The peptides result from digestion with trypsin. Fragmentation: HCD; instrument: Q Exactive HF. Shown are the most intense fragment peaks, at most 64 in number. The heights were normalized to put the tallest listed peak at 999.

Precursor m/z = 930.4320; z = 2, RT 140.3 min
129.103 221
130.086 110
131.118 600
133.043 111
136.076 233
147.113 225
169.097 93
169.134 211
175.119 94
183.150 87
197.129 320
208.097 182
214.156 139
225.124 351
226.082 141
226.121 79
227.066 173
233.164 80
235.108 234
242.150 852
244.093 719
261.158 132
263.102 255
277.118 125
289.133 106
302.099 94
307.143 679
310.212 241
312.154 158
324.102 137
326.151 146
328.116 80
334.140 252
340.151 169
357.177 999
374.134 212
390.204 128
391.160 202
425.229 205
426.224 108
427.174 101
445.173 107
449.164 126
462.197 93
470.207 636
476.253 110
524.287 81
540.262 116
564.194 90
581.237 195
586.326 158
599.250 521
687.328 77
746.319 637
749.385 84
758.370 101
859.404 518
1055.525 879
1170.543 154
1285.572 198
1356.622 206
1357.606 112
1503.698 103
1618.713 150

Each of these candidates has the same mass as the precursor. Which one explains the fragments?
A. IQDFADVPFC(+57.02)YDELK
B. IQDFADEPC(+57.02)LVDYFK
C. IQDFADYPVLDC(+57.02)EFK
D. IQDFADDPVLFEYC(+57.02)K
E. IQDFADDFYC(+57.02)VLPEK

D.

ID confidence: 0.99
Fragment matches: 147.113: y1; 307.143: y2; 470.207: y3; 599.250: y4; 746.319: y5; 859.404: y6; 1055.525: y8; 1170.543: y9; 1285.572: y10; 1356.622: y11; 1618.713: y13; 242.150: b2; 357.177: b3; 129.103: y1-H2O; 130.086: y1-NH3; 289.133: y2-H2O; 581.237: y4-H2O; 225.124: b2-NH3; 340.151: b3-NH3; 214.156: a2; 169.134: int. PV-CO; 197.129: int. PV; 233.164: int. LF-CO; 235.108: int. DF-CO; 244.093: int. QD; 261.158: int. LF; 263.102: int. DF; 277.118: int. FE; 302.099: int. ADD; 310.212: int. PVL; 312.154: int. DPV; 324.102: int. YC(+57.02); 328.116: int. DDP; 334.140: int. DFA; 390.204: int. LFE; 391.160: int. QDF; 449.164: int. DFAD; 462.197: int. QDFA; 586.326: int. PVLFE; 749.385: int. PVLFEY; 133.043: immonium C(cam); 136.076: immonium Y